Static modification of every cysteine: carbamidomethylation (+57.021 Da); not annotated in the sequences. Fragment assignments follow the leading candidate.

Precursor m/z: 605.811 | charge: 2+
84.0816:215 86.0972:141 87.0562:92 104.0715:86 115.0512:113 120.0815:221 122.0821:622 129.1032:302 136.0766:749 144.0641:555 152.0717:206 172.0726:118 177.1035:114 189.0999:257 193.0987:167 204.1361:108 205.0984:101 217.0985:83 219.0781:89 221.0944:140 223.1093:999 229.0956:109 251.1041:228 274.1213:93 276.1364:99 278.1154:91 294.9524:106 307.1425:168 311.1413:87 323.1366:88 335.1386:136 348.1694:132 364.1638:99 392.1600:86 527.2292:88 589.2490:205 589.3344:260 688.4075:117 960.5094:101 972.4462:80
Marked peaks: 204.1361: y2 +GK, 589.3344: y7, 688.4075: y8 +V, 960.5094: y12, 251.1041: b2 +SY, 129.1032: y1-H2O, 223.1093: a2, 84.0816: K-NH3 immonium, 86.0972: L/I immonium, 136.0766: Y immonium
Candidate peptides:
1. SYGSGAVGGASLGK (medium, 75%)
2. anything else (very low, 25%)
Precursor neutral mass: 1209.607 Da

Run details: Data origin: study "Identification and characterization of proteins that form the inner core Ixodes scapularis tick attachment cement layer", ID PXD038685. The study's record names Ixodes scapularis and Oryctolagus cuniculus. Sample conditions: extract: urea protein extract, trypsin digest. For digestion, trypsin was used. Instrument | Q Exactive HF.